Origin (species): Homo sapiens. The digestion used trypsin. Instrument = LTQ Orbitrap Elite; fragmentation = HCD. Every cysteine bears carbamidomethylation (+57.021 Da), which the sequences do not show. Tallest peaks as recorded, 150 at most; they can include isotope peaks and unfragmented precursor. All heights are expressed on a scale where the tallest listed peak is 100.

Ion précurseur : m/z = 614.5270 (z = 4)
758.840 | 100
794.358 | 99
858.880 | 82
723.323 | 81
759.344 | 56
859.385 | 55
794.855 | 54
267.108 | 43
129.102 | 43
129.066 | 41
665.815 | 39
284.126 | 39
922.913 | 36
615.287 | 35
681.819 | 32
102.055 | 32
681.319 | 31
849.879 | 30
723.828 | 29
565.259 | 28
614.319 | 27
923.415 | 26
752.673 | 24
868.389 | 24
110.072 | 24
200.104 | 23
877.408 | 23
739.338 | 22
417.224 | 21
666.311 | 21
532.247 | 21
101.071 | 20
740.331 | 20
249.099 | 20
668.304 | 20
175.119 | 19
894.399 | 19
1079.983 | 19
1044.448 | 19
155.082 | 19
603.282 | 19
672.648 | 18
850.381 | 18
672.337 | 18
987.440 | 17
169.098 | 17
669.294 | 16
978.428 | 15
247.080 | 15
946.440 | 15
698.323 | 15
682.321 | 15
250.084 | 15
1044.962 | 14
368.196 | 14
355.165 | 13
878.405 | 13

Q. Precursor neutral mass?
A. The calculation (m/z − 1.00728) × 4 returns 2454.079 Da.

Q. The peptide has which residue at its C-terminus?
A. Arginine, written R.

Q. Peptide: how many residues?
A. Peptide length = 24 residues.

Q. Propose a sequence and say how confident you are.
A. AGAPADQGAEAADNQREEAADNQR
ID confidence: very high, 99%

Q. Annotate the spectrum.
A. 101.07 = a2, 102.06 = imm. E, 129.07 = b2, 169.10 = internal AP, 175.12 = y1, 200.10 = b3, 284.13 = internal PAD, 355.17 = internal APAD, 368.20 = b5, 417.22 = y3, 532.25 = y4, 603.28 = y5, 665.82 = y11++, 666.31 = y11++ iso1, 668.30 = b8, 723.32 = y12++, 723.83 = y12++ iso1, 739.34 = b9, 752.67 = y21+++, 758.84 = y13++, 759.34 = y13++ iso1, 794.36 = y14++, 794.86 = y14++ iso1, 849.88 = y15-H2O++, 850.38 = y15-H2O++ iso1, 858.88 = y15++, 859.39 = y15++ iso1, 868.39 = b10, 894.40 = y16++, 922.91 = y17++, 923.42 = y17++ iso1, 978.43 = y18-NH3++, 1044.45 = y19++, 1079.98 = y20++

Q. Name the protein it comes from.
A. Coiled-coil domain-containing protein 8 (CCDC8, Q9H0W5), residues 321 to 344.

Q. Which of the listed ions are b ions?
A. b2, b3, b5, b8, b9 and b10.

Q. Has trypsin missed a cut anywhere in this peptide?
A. After R16; 1 in total.